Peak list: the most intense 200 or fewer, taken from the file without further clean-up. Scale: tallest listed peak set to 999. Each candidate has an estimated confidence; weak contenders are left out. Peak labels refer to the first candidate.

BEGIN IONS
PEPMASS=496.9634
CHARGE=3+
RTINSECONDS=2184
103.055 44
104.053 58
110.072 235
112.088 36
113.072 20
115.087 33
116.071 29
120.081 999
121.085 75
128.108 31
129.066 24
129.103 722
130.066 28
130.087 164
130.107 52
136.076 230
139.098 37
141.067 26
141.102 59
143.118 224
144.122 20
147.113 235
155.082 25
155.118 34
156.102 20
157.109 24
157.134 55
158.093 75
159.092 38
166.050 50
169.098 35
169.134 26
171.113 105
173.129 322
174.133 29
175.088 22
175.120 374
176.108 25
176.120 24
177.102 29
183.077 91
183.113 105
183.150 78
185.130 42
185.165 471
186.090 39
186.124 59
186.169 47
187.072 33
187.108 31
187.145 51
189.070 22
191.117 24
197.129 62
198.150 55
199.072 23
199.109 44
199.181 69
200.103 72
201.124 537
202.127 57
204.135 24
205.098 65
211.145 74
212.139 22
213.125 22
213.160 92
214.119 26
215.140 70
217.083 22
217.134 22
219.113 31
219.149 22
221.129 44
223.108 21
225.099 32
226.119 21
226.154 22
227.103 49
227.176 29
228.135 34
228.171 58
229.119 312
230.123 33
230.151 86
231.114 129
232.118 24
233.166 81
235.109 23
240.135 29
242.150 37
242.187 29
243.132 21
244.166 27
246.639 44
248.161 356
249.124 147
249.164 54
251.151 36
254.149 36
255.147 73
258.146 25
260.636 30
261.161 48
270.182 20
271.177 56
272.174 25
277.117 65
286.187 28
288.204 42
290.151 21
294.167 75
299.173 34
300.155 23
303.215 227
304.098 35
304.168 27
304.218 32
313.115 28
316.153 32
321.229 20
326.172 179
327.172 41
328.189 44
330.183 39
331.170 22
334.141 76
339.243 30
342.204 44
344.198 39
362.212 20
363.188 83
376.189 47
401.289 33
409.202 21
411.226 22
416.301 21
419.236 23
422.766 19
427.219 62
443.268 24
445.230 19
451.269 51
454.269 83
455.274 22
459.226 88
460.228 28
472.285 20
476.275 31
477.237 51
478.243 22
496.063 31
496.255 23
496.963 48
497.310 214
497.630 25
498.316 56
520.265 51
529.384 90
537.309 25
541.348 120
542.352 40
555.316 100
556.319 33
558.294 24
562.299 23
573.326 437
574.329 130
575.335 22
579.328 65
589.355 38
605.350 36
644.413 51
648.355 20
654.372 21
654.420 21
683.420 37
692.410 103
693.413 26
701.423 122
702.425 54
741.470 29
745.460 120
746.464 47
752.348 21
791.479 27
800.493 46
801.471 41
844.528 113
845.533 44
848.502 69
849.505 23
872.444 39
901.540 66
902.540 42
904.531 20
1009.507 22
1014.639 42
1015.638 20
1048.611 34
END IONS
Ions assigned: 116.071 y2-NH3²⁺, 120.081 immonium F, 121.085 immonium F 13C, 129.103 y1-H2O, 130.087 y1-NH3, 130.107 y1-H2O 13C, 147.113 y1, 185.165 a2, 186.169 a2 13C, 213.160 b2, 230.151 y2-H2O, 248.161 y2, 249.164 y2 13C, 326.172 PLD internal, 327.172 PLD internal 13C, 328.189 b3, 339.243 KPL internal, 342.204 LDL internal, 363.188 y3, 376.189 DLF internal, 427.219 PLDT internal, 451.269 y8²⁺, 454.269 KPLD internal, 455.274 KPLD internal 13C, 476.275 y4, 477.237 DLFT internal, 478.243 DLFT internal 13C, 496.963 precursor³⁺, 555.316 y5-H2O, 556.319 y5-H2O 13C, 573.326 y5, 574.329 y5 13C, 575.335 y5 13C2, 701.423 y6, 702.425 y6 13C, 800.493 y7, 901.540 y8, 902.540 y8 13C, 1048.611 y9
Candidate: VLDLFTVKPLDTK
Match confidence: firm
Alternative assignments: none
Modified residues: none; Precursor mass error: +5.7 ppm; Bond coverage: 11 of 12; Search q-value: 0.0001; Protein: transketolase (TKT, H0UT42); Taxon: Cavia porcellus

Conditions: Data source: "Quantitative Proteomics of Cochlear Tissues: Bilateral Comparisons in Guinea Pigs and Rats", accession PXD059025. Species in the dataset: Rattus norvegicus and Cavia porcellus. Whole cochlea protein extraction, SDS-PAGE separation (about 90 µg protein), in-gel trypsin digestion of gel slices; nanoLC (UltiMate 3000) on Q Exactive Orbitrap, data-dependent top-10 MS/MS, label-free. Experimental condition: run type: fraction series; material: cochlea (whole tissue); health: healthy; extract: SDS-PAGE in-gel trypsin digest; fraction: gel slice 4. The protease here was trypsin. Recorded with HCD fragmentation (instrument: Q Exactive).